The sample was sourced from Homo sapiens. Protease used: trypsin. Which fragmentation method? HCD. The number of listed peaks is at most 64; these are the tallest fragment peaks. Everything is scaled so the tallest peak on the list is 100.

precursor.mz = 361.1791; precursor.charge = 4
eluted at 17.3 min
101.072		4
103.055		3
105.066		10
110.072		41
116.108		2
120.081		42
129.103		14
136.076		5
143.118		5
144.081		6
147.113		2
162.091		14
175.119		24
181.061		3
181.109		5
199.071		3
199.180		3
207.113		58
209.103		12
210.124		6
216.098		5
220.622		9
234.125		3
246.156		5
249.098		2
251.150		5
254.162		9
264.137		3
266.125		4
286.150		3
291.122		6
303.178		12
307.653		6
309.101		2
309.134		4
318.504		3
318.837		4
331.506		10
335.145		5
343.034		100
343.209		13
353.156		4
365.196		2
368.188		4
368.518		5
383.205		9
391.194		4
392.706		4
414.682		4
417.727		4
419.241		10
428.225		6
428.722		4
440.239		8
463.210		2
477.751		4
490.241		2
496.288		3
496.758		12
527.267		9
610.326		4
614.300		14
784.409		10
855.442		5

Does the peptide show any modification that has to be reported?
The answer is no.

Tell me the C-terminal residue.
Arginine, symbol R.

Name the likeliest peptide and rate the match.
SFSQHAGLSSHQR
P(correct): 0.99

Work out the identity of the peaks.
101.072 (imm Q) | 110.072 (imm H) | 120.081 (imm F) | 175.119 (y1) | 181.109 (internal HA-28) | 207.113 (a2) | 209.103 (internal HA) | 216.098 (internal SQ) | 220.622 (y3^2) | 264.137 (y4^2) | 266.125 (internal QH) | 286.150 (y2-17) | 303.178 (y2) | 307.653 (y5^2) | 331.506 (y9^3) | 335.145 (internal SQH-18) | 353.156 (internal SQH) | 392.706 (y7^2) | 428.225 (y8^2) | 440.239 (y3) | 496.758 (y9^2) | 527.267 (y4) | 614.300 (y5) | 784.409 (y7) | 855.442 (y8)

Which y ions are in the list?
y1, y2, y3, y4, y5, y7, y8 and y9.